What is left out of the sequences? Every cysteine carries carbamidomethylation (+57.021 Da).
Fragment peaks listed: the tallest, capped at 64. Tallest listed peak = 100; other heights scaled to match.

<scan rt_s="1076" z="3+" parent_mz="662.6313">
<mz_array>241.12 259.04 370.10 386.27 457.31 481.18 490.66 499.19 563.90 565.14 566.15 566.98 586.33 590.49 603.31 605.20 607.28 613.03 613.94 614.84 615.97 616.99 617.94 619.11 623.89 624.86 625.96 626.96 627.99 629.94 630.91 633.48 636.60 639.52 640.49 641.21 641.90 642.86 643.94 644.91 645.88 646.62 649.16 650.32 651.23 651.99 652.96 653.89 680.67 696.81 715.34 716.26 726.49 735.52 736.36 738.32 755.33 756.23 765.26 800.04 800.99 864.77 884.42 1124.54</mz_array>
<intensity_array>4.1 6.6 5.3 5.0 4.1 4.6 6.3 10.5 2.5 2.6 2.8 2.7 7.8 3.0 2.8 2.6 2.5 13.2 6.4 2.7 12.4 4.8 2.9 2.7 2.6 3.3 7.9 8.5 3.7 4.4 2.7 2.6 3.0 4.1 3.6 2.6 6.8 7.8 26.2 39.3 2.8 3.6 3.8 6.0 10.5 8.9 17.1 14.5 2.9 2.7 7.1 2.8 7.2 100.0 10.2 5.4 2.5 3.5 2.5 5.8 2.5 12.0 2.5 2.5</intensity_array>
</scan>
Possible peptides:
#1 EEEEPAAKEEEEEAPAAK [secure, 99%]
Calculated monoisotopic mass: 1984.8749 Da
Precursor error: -1.4 ppm
Intensity explained: 42%
Bond coverage: 10 of 17
Precursor neutral mass: 1984.872 Da
Residues the ladder does not order: P5-A6, P15-K18
Annotated peaks: {"b2-H2O": 241.12, "b2": 259.04, "b3-H2O": 370.10, "y4": 386.27, "y5": 457.31, "b4-H2O": 499.19, "y6": 586.33, "y11++": 615.97, "y12++": 651.23, "y7": 715.34, "y7 13C": 716.26, "y14++": 735.52, "b7-H2O": 738.32, "b7": 756.23, "b13++": 765.26, "y15++": 800.04, "y16++": 864.77, "b8": 884.42}

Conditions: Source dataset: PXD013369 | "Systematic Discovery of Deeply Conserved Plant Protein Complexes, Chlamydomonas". Derived from Chlamydomonas reinhardtii. Recorded for this sample: run type: fraction series; material: whole cells; fraction: 50. Proteins were cut into peptides with trypsin. Frag. method: CID. Fragment m/z values are accurate only to about 0.5.